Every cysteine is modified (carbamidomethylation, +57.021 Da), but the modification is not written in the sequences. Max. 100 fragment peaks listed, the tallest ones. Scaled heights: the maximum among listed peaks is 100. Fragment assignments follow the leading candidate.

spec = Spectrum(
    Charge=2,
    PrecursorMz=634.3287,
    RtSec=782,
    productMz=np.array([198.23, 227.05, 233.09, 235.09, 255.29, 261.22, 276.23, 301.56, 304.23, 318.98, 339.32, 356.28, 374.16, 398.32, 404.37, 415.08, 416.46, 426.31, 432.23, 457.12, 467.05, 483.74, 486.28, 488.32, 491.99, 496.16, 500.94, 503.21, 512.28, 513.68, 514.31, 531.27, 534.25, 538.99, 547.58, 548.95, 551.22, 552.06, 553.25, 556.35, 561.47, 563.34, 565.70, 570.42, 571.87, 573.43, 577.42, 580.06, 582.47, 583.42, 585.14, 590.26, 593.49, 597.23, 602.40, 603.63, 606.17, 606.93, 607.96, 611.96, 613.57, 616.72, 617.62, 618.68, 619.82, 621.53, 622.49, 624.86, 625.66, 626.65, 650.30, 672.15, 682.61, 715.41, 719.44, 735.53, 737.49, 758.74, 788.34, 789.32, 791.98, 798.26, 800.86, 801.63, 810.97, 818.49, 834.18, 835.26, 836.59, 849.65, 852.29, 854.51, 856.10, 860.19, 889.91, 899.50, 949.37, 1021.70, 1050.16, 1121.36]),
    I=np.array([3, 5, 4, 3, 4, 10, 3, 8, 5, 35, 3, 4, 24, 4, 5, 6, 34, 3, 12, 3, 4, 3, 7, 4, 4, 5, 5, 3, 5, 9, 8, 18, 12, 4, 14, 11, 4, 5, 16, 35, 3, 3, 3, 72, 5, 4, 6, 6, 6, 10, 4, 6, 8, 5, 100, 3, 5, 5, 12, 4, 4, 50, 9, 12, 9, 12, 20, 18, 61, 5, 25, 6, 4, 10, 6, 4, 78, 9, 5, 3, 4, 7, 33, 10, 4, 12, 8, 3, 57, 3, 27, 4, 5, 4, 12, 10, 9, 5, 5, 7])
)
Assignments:
416.46	y4
553.25	y5 +H
650.30	y6 +P
737.49	y7 +S
836.59	y8 +V
548.95	y10 2+ +M[+15.9949]I
432.23	b4
531.27	b5 +V
715.41	b7 +SP
852.29	b8 +H
398.32	y4-H2O
719.44	y7-H2O
818.49	y8-H2O
415.08	b4-NH3
514.31	b5-NH3
503.21	a5
318.98	b3 or y3
949.37	b9 or y9
625.66	precursor-H2O 2+
Suggested sequence: NGM[+15.9949]IVSPHPTAK - 99%
Modified residues: oxidation on M3 | Elemental formula: C54H90N16O17S | Calculated monoisotopic mass: 1266.6391 Da | Error: +3.0 ppm | Cleavages seen: 6 of 11 | Neutral mass: 1266.643 Da | Order not fixed by the main ion series: N1-G2, M3-I4, P9-K12

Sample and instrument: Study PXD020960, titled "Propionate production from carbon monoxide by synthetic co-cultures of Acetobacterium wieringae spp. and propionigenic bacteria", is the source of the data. Organisms in this study: Acetobacterium wieringae and Anaerotignum neopropionicum DSM 3847. The study asks how a synthetic co-culture of the carboxydotrophic acetogen Acetobacterium wieringae strain JM and the propionigenic Anaerotignum neopropionicum converts carbon monoxide into propionate. Co-cultures grown on CO with acetate were sampled for proteomics at the acetogenic phase (day 4) and at later propionigenic phases (days 11 and 15); gel lanes were cut into slices and measured separately. Cell pellets lysed in SDS buffer with sonication; 60 µg protein run shortly on SDS-PAGE, lane cut into four slices, reduced, alkylated, in-gel trypsin digested, C18 cleanup; nanoLC C18 reversed phase, LTQ-Orbitrap XL positive mode, data-dependent CID MS/MS, label-free quantitation. Sample details: strain: Acetobacterium wieringae strain JM + Anaerotignum neopropionicum DSM 3847; material: cell pellet; treatment: carbon monoxide with 20 mM acetate; medium: basal medium with 1 mM formate, 0.1 g/L yeast extract, 20 mM acetate, CO/N2/CO2 (50:30:20) headspace; time: day 15; extract: SDS lysate, in-gel trypsin digest; fraction: gel slice 1. The protein sample was treated with trypsin for digestion. Fragmentation | CID. Fragments were measured at unit resolution, so match them within 0.5 m/z.